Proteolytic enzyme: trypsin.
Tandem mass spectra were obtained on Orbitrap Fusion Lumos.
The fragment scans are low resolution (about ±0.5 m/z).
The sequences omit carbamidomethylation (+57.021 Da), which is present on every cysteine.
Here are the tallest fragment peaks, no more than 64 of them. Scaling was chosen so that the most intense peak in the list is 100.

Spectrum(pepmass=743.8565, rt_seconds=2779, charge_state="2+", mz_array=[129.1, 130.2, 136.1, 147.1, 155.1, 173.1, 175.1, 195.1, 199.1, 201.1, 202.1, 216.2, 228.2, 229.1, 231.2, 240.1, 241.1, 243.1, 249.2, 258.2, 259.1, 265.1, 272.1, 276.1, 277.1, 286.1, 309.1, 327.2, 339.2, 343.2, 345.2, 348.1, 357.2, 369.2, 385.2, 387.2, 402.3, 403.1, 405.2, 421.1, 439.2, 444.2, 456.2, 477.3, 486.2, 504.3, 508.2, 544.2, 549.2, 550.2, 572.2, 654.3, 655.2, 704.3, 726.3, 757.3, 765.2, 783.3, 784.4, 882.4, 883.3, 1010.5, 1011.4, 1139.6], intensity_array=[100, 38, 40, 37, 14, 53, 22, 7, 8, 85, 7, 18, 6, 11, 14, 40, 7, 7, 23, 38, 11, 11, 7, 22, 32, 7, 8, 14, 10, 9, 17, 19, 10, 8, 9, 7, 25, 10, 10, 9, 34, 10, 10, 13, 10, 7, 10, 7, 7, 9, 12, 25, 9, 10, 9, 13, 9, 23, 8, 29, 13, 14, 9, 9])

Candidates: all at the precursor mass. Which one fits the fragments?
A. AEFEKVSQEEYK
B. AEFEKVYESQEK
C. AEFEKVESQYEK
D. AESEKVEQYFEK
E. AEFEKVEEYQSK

It is C, AEFEKVESQYEK.

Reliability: 0.99
Annotation:
y1-H2O	129.1
imm Y	136.1
y1	147.1
a2	173.1
b2	201.1
y2-H2O	258.2
y2	276.1
b3	348.1
y3	439.2
b4	477.3
y4-H2O	549.2
y4-NH3	550.2
y5	654.3
y5 iso1	655.2
b6	704.3
y6	783.3
y6 iso1	784.4
y7	882.4
y7 iso1	883.3
y8	1010.5
y8 iso1	1011.4
y9	1139.6